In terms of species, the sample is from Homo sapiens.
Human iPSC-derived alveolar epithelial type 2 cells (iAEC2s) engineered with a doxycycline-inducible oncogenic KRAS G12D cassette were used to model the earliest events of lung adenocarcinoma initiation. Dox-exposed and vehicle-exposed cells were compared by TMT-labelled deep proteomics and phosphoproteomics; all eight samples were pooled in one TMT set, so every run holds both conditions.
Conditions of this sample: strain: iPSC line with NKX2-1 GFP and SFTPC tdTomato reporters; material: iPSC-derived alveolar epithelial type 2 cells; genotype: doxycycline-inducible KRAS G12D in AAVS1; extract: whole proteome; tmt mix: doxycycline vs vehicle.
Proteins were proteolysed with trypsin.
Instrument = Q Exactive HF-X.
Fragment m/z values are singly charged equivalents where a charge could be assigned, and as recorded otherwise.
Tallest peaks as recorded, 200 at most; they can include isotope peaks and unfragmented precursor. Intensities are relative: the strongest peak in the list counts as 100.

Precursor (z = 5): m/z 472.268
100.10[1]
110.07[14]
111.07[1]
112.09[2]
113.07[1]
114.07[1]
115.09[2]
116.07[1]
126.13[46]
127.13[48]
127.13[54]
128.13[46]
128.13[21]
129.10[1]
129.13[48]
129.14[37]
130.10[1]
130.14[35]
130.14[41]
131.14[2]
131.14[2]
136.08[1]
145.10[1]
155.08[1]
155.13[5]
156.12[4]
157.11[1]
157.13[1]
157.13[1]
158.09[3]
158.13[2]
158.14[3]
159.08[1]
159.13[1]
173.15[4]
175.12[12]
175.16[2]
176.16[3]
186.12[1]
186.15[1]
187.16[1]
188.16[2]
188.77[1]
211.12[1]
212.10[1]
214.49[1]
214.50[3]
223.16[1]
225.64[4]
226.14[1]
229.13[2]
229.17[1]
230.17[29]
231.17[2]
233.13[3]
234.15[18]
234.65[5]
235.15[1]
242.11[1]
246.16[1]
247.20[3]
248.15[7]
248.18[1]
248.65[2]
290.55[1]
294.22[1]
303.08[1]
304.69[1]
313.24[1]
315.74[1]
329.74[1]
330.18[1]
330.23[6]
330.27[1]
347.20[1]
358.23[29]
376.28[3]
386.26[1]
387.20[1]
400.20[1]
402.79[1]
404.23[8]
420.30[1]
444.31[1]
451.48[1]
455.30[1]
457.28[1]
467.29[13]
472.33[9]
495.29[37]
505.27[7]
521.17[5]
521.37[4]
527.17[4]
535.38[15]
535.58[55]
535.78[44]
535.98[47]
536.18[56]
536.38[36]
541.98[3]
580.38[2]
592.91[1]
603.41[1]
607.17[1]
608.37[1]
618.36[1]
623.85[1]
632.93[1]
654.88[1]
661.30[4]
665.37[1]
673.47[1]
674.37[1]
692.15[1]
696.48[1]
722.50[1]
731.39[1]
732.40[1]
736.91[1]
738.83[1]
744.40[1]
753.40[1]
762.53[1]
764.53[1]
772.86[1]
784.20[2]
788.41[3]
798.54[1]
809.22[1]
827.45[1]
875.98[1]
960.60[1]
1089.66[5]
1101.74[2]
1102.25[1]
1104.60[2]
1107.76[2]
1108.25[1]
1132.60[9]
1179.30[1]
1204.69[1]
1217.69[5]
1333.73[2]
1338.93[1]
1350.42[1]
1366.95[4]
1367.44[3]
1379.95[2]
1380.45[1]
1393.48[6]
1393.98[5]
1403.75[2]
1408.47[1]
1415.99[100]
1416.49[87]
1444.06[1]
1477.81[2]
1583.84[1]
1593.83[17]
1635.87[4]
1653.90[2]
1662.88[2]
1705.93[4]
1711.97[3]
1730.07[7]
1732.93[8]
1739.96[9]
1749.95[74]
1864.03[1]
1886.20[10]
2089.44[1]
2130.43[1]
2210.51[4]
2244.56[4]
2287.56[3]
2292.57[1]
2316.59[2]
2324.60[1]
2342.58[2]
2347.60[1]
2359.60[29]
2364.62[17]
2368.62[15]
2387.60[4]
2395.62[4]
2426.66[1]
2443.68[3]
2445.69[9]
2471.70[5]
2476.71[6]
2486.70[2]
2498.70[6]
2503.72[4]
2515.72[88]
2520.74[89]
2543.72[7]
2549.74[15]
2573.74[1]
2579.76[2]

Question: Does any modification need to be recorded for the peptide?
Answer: Yes, report a TMT 6/10/11-plex tag on the N-terminus and a TMT 6/10/11-plex tag on K9.

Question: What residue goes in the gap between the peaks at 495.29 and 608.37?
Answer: The peaks are 113.08 apart, matching leucine or isoleucine (L/I) with residue mass 113.08.

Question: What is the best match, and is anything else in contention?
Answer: [TMT6plex]-QHIPYREDK[TMT6plex]NLTGTAR 0.99

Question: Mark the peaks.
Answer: 110.07 Imm-H, 111.07 Imm-H isotope, 112.09 Imm-R-NH3, 126.13 reporter ion, 127.13 reporter ion, 127.13 reporter ion, 128.13 reporter ion, 128.13 reporter ion, 129.13 reporter ion, 129.14 reporter ion, 130.14 reporter ion, 130.14 reporter ion, 131.14 reporter ion, 131.14 reporter ion, 136.08 Imm-Y, 157.11 y1-H2O, 158.09 y1-NH3, 175.12 y1, 229.13 y2-NH3, 230.17 cleaved tag, 231.17 cleaved tag isotope, 246.16 y2, 248.15 b2^2+, 248.65 b2^2+ isotope, 304.69 b3^2+, 330.18 y3-NH3, 330.23 a1, 347.20 y3, 358.23 b1, 387.20 y4-NH3, 404.23 y4, 467.29 a2, 495.29 b2, 505.27 y5, 580.38 a3, 608.37 b3, 618.36 y6, 661.30 internal PYRED, 732.40 y7, 736.91 y11-NH3^2+, 1089.66 y8, 1204.69 y9, 1333.73 y10, 1635.87 y12-NH3, 1711.97 a10, 1732.93 y13-NH3, 1739.96 b10, 1749.95 y13